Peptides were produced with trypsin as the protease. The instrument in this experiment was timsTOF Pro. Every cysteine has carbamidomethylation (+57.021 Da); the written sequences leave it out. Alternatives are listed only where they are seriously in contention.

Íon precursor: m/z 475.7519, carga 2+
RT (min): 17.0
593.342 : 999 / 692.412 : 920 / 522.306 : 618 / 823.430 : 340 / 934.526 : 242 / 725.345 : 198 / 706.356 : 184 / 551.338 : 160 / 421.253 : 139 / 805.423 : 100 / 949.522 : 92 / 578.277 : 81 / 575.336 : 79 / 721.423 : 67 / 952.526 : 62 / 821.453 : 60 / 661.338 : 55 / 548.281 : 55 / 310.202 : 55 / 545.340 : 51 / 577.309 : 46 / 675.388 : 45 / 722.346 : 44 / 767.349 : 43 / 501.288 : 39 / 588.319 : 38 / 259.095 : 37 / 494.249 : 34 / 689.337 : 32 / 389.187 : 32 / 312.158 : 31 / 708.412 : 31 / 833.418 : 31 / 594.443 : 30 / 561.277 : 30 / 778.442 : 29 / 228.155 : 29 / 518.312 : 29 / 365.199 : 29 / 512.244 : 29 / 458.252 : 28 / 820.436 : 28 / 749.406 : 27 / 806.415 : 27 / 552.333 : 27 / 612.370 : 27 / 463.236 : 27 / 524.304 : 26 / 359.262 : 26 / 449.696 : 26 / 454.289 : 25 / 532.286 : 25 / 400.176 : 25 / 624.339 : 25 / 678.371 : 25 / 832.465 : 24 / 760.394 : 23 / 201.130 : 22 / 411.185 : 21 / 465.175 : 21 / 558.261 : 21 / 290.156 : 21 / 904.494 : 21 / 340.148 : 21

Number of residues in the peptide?
Peptide length = 8 residues.

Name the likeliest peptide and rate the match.
EEVATFVR, probability 0.99

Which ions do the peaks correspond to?
259.095	b2
340.148	b3-18
411.185	b4-18
421.253	y3
522.306	y4
575.336	y5-18
593.342	y5
675.388	y6-17
692.412	y6
821.453	y7

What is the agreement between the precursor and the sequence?
The calculated value is m/z 475.7507, and the resulting error is +2.5 ppm.

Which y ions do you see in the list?
y3, y4, y5, y6 and y7.

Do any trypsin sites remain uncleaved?
None present.